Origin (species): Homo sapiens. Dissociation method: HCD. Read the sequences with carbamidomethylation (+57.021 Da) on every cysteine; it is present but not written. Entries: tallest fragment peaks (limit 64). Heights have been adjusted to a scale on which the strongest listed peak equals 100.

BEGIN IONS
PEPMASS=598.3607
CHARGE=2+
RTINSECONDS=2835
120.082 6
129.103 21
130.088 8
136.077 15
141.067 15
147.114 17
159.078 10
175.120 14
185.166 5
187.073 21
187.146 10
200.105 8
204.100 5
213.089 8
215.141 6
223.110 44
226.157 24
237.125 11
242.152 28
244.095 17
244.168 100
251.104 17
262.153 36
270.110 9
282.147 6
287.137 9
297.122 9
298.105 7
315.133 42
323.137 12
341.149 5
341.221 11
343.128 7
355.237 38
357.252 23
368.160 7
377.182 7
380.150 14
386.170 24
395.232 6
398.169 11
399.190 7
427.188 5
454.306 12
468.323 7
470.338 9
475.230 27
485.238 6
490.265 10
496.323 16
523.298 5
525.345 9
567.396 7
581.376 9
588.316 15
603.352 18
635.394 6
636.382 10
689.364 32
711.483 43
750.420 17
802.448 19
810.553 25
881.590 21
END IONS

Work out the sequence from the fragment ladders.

Taking the precursor at m/z 598.3607 with its charge of 2+, we get a neutral mass of 1194.707 Da.

Beginning at water plus a proton (19.018), read the y ions from the C-terminus:
y1 147.114: +128.096 = K
y2 244.168: +97.054 = P
y3 357.252: +113.084 = L/I
y4 470.338: +113.086 = L/I
y6 711.483: +241.145 = a gap that could be L/I + Q
y7 810.553: +99.070 = V
y8 881.590: +71.037 = A
MH+ exceeds the last y ion by 314.12, corresponding to a gap that could be Q + W

b series from the N-terminal end, starting value H+ (1.007):
b? 187.073: +186.066 = a gap that could be W, or A + D, or E + G
b? 315.133: +128.060 = Q
b? 386.170: +71.037 = A
b? 485.238: +99.068 = V

Partial sequence: (186.066 Da)QAV(241.145 Da)LLPK. Each L may be isoleucine.

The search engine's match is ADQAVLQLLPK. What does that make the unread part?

186.066 = AD (calculated 186.064)
241.145 = LQ (calculated 241.143)
Its calculated mass is 1194.697 Da, and the precursor gives 1194.707.

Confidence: 99%
Peak annotations:
ion	m/z
y2	244.168
y6	711.483
b3	315.133
int. LQL	355.237
y7	810.553
y2-18	226.157
b4	386.170
y3	357.252
b2	187.073
y8	881.590
y1-18	129.103
y1	147.114
int. VLQL	454.306
int. VLQ	341.221
a2	159.078
y5-17	581.376
b3-18	297.122
a3	287.137
y4	470.338
y1-17	130.088
b3-17	298.105
int. LQLL	468.323
b4-18	368.160
b5	485.238